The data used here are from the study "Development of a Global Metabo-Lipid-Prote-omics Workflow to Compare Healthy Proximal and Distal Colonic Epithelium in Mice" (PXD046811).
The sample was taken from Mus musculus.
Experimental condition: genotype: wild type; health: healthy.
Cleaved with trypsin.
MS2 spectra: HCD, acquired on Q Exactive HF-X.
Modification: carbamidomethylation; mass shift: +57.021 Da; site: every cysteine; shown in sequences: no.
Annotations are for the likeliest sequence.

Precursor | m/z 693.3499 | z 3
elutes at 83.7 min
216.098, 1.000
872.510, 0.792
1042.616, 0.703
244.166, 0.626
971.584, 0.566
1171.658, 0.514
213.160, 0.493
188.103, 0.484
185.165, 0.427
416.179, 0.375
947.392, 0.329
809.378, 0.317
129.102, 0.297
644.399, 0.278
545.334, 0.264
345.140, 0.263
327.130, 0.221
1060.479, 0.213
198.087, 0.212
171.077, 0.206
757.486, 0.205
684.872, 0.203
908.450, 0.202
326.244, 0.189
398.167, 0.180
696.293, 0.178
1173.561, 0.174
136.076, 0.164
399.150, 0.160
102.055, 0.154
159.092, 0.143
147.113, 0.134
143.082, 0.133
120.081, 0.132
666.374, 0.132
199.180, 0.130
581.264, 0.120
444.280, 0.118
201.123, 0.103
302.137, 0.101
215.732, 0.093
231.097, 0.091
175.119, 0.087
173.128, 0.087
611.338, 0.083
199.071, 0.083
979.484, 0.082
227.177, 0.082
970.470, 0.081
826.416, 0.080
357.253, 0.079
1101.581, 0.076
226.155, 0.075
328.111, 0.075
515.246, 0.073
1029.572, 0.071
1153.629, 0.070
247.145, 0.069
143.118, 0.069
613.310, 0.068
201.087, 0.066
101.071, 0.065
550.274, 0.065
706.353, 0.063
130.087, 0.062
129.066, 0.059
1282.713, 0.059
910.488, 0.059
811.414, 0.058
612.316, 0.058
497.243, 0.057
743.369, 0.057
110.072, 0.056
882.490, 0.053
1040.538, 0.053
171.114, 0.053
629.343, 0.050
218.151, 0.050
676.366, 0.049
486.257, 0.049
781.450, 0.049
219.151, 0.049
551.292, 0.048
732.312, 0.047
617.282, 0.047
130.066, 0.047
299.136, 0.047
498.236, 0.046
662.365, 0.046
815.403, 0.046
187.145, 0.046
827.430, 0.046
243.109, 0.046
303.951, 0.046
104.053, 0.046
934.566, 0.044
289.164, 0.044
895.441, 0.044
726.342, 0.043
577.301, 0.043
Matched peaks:
mz,ion
175.119,y1
289.164,y2
581.264,y4
696.293,y5
809.378,y6
908.450,y7
979.484,y8
629.343,b5
486.257,b8 2+
550.274,b9 2+
895.441,b15 2+
611.338,b5-H2O
612.316,b5-NH3
101.071,a1
102.055,imm(E)
136.076,imm(Y)
159.092,imm(W)
Leading candidate: QKVWSEVNQAVLDYENR (90%)
Mods: none
Calculated monoisotopic mass: 2077.0229 Da
Precursor mass error: +2.4 ppm
Intensity explained: 12%
Cleavages seen: 9 of 16
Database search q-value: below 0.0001
Organism: Mus musculus
Order not shown by the fragments: Q1-S5, E6-N8, Y14-E15